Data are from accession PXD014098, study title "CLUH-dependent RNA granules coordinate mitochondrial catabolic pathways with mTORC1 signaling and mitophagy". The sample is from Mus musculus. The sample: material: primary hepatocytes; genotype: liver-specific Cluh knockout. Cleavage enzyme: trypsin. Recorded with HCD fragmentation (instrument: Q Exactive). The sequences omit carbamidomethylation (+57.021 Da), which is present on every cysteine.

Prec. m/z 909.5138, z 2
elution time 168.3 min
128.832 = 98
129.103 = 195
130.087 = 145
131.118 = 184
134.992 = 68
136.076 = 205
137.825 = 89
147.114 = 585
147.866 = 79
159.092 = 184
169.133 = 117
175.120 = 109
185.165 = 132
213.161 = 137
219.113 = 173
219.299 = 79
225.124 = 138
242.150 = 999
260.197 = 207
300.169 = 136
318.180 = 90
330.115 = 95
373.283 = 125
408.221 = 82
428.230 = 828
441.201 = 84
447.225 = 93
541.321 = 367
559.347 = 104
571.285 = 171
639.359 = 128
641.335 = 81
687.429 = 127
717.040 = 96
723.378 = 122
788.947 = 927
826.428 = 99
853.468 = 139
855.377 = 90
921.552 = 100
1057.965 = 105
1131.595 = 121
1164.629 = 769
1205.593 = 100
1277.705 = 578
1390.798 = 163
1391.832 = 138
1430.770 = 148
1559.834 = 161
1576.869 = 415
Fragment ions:
147.114	y1
260.197	y2
373.283	y3
559.347	y5
921.552	y8
1164.629	y10
1277.705	y11
639.359	y11(2+)
1390.798	y12
1576.869	y13
788.947	y13(2+)
242.150	b2
428.230	b3
541.321	b4
1131.595	b9
723.378	b12(2+)
129.103	y1-H2O
130.087	y1-NH3
1559.834	y13-NH3
225.124	b2-NH3
300.169	internal WL
159.092	immonium W
Possible peptides:
* LQWLLDQSFKGEIIK (99%)
Modifications: none
Chemical formula: C86H136N20O23
Calculated mass: 1817.0087 Da
Explained intensity: 70%
Precursor neutral mass: 1817.013 Da